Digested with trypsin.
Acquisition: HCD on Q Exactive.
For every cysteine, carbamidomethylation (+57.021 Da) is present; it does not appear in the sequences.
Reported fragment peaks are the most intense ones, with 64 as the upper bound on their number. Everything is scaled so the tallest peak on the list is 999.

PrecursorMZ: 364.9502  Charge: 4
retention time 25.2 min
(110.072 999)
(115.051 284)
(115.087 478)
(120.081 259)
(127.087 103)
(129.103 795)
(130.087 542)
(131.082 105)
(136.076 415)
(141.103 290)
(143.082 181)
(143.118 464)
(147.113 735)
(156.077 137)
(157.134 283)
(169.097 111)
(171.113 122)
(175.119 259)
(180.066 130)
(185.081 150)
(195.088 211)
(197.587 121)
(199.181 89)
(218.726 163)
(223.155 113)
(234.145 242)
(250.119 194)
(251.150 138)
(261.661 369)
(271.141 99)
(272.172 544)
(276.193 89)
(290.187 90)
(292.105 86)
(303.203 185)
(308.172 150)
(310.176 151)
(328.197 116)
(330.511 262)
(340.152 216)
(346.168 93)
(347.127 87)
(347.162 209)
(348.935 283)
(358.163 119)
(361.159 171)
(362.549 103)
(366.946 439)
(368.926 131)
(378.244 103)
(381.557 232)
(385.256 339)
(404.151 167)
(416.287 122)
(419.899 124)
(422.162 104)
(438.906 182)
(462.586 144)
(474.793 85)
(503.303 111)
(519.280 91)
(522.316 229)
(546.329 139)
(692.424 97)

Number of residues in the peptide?
13 residues.

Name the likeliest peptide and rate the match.
AAGDHAK[GG]GLHIPR
ID confidence: 0.99

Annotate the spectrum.
y1: 175.119
y2: 272.172
y3: 385.256
y4: 522.316
y4^2+: 261.661
y6: 692.424
y8^2+: 503.303
y9^3+: 381.557
y10^3+: 419.899
y11^3+: 438.906
y12^3+: 462.586
b2: 143.082
a2: 115.087
internal GLH: 308.172
imm(H): 110.072

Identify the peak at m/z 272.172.
The ion y2 accounts for m/z 272.172: the last 2 residues (PR), charge 1+.

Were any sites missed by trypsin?
Missed sites: 0.